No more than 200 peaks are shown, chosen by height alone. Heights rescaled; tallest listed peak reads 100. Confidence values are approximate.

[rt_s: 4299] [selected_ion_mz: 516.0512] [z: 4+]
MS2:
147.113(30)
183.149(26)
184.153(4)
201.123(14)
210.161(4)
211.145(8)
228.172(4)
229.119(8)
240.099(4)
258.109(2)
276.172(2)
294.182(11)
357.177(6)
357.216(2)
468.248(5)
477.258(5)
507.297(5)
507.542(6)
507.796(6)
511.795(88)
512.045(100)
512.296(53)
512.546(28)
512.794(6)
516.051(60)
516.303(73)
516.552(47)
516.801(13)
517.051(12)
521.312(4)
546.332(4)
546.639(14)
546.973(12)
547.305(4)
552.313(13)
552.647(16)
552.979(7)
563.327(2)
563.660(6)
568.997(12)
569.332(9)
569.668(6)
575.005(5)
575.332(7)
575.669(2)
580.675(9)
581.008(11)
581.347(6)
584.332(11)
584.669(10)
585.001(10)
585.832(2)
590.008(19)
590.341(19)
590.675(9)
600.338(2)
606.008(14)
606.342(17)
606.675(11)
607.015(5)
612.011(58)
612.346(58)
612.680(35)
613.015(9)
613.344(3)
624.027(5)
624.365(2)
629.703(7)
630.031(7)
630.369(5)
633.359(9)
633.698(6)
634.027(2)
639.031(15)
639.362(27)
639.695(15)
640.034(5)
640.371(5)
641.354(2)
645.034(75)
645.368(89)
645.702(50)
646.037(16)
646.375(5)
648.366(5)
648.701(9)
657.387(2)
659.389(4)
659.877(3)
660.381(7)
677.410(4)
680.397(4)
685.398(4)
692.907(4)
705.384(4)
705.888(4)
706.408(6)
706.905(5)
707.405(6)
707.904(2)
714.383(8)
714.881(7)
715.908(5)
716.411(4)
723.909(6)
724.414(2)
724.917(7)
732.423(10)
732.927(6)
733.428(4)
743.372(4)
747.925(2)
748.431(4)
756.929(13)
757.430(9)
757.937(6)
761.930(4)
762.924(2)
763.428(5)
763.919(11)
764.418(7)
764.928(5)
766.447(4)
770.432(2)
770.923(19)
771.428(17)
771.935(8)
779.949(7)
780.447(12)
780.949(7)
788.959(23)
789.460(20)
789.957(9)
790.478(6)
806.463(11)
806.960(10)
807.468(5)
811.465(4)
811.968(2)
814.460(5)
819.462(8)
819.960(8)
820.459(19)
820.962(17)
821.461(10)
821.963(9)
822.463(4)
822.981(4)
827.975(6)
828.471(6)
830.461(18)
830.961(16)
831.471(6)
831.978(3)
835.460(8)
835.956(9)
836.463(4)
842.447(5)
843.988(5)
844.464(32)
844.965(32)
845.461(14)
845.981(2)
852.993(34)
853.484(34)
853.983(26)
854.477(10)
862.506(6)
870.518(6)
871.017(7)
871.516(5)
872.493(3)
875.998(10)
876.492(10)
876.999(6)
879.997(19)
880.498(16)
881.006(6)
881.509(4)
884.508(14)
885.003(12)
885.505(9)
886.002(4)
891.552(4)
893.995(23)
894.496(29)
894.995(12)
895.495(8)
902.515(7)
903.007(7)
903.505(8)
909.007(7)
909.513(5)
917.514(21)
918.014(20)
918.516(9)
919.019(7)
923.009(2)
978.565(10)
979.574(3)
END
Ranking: {"KVEQLSRELSTLRNLFK": 0.99}
Modifications: none
Annotated peaks: 147.113 = y1; 201.123 = internal-LS; 210.161 = b2-H2O; 211.145 = b2-NH3; 228.172 = b2; 229.119 = internal-VE; 240.099 = internal-EQ-H2O; 258.109 = internal-EQ; 276.172 = y2-H2O; 294.182 = y2; 357.177 = internal-VEQ; 357.216 = b3; 468.248 = b4-NH3; 477.258 = b8-NH3++; 511.795 = parent-NH3++++; 512.045 = parent-NH3++++ isotope; 512.296 = parent-NH3++++ 2nd isotope; 512.546 = parent-NH3++++ 3rd isotope; 516.051 = parent++++; 516.303 = parent++++ isotope; 516.552 = parent++++ 2nd isotope; 516.801 = parent++++ 3rd isotope; 521.312 = y4; 546.332 = y9++; 552.313 = b14+++; 552.647 = b14+++ isotope; 552.979 = b14+++ 2nd isotope; 568.997 = y14+++; 569.332 = y14+++ isotope; 569.668 = y14+++ 2nd isotope; 585.832 = b10++; 590.008 = b15+++; 590.341 = b15+++ isotope; 590.675 = b15+++ 2nd isotope; 612.011 = y15+++; 612.346 = y15+++ isotope; 612.680 = y15+++ 2nd isotope; 613.015 = y15+++ 3rd isotope; 639.031 = b16+++; 639.362 = b16+++ isotope; 639.695 = b16+++ 2nd isotope; 640.034 = b16+++ 3rd isotope; 645.034 = y16+++; 645.368 = y16+++ isotope; 645.702 = y16+++ 2nd isotope; 646.037 = y16+++ 3rd isotope; 660.381 = y5-NH3; 677.410 = y5; 680.397 = y11-NH3++; 723.909 = y12-NH3++; 724.414 = y12-NH3++ isotope; 732.423 = y12++; 732.927 = y12++ isotope; 733.428 = y12++ 2nd isotope; 779.949 = y13-H2O++; 780.447 = y13-NH3++; 780.949 = y13-NH3++ isotope; 788.959 = y13++; 789.460 = y13++ isotope; 789.957 = y13++ 2nd isotope; 819.462 = b14-NH3++; 819.960 = b14-NH3++ isotope; 827.975 = b14++; 828.471 = b14++ isotope; 843.988 = y14-H2O++; 852.993 = y14++; 875.998 = b15-NH3++; 876.492 = b15-NH3++ isotope; 876.999 = b15-NH3++ 2nd isotope; 884.508 = b15++; 885.003 = b15++ isotope; 885.505 = b15++ 2nd isotope; 886.002 = b15++ 3rd isotope; 891.552 = y7; 909.007 = y15-NH3++; 909.513 = y15-NH3++ isotope; 917.514 = y15++; 918.014 = y15++ isotope; 918.516 = y15++ 2nd isotope; 919.019 = y15++ 3rd isotope; 978.565 = y8; 979.574 = y8 isotope

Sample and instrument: The sample was sourced from Homo sapiens. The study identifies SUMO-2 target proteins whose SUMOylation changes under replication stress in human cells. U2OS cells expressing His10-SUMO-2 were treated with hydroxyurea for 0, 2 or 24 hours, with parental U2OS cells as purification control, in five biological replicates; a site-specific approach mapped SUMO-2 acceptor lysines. Recorded for this sample: strain: U2OS; treatment: untreated; time: 0 h; extract: His10-SUMO-2 conjugate purification (denaturing). Cleaved with trypsin. The spectra were recorded with HCD fragmentation.